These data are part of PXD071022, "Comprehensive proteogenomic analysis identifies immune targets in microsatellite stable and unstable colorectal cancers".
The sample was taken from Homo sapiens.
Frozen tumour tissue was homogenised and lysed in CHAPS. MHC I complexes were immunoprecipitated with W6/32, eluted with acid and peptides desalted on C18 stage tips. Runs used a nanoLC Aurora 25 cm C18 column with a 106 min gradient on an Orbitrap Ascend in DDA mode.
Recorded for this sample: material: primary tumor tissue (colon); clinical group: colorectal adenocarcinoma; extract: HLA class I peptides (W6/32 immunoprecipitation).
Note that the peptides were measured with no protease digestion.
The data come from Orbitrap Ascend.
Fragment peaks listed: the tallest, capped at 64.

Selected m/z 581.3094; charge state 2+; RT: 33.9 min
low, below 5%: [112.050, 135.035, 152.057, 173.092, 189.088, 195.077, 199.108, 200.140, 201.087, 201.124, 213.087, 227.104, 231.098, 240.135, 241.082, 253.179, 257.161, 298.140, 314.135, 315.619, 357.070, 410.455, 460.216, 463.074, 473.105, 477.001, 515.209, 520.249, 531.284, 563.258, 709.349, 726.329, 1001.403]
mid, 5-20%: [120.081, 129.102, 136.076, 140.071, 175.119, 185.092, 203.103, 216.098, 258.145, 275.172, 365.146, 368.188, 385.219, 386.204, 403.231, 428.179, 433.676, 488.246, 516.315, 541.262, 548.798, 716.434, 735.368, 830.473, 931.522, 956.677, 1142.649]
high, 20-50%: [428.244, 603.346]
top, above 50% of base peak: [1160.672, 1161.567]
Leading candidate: ETTNLSIQQK, 0.99
Modifications: none; Theoretical neutral mass: 1160.6037 Da; Precursor mass error: +0.5 ppm; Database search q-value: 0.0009; Protein: Sentrin-specific protease 6 (SENP6, Q9GZR1); Taxon: Homo sapiens; Stretches of unproven order: E1-T2, Q9-K10
Fragment matches:
- y(1)-H2O, 129.10
- a(2), 203.10
- b(2)-H2O, 213.09
- b(2), 231.10
- y(2)-H2O, 257.16
- y(2)-NH3, 258.15
- y(2), 275.17
- b(3)-H2O, 314.14
- y(3)-H2O, 385.22
- y(3)-NH3, 386.20
- y(3), 403.23
- b(4)-H2O, 428.18
- y(4), 516.32
- b(5)-H2O, 541.26
- y(5), 603.35
- y(6), 716.43
- y(7), 830.47
- y(8), 931.52